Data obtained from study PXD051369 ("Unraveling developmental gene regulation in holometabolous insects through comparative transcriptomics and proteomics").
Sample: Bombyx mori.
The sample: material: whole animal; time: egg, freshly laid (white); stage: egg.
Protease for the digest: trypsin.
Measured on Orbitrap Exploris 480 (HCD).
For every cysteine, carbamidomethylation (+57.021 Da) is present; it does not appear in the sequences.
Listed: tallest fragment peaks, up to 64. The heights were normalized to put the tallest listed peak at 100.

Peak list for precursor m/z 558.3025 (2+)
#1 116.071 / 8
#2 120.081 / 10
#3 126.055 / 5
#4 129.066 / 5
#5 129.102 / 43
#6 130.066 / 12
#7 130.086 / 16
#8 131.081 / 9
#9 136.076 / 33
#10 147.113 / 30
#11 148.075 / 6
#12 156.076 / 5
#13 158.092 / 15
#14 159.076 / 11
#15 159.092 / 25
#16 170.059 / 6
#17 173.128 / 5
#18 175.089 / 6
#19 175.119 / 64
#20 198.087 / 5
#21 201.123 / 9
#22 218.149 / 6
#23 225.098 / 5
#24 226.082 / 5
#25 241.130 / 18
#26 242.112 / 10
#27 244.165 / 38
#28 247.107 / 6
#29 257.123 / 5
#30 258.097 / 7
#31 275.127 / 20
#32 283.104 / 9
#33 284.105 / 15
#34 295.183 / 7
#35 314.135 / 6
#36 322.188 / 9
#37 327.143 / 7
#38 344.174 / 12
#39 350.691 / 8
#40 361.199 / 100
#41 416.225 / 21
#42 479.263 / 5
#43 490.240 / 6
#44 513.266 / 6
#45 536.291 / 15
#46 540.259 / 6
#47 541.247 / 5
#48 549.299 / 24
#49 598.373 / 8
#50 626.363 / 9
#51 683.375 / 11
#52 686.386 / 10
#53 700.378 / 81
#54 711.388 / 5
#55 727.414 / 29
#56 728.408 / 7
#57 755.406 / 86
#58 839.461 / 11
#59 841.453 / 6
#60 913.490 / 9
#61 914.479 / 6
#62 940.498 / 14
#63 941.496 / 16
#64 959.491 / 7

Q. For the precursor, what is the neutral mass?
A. Subtract 1.00728 from the m/z and multiply the result by 2: 1114.590 Da.

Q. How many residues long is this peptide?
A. The peptide is 9 residues long.

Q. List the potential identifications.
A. GTTRPIEWR (0.99)

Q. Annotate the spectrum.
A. 175.119 [y1], 361.199 [y2], 490.240 [y3], 700.378 [y5], 350.691 [y5^2], 479.263 [y7^2], 159.076 [b2], 416.225 [b4], 626.363 [b6], 755.406 [b7], 158.092 [y1-NH3], 344.174 [y2-NH3], 839.461 [y6-NH3], 940.498 [y7-NH3], 242.112 [b3-H2O], 131.081 [a2], 727.414 [a7], 549.299 [precursor-H2O^2], 159.092 [W immonium], 941.496 [y7-NH3 isotope]

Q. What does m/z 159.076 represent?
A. The peak at m/z 159.076 comes from b2, that is, the first 2 residues (GT), charge 1+.

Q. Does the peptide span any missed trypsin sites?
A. No missed cleavages.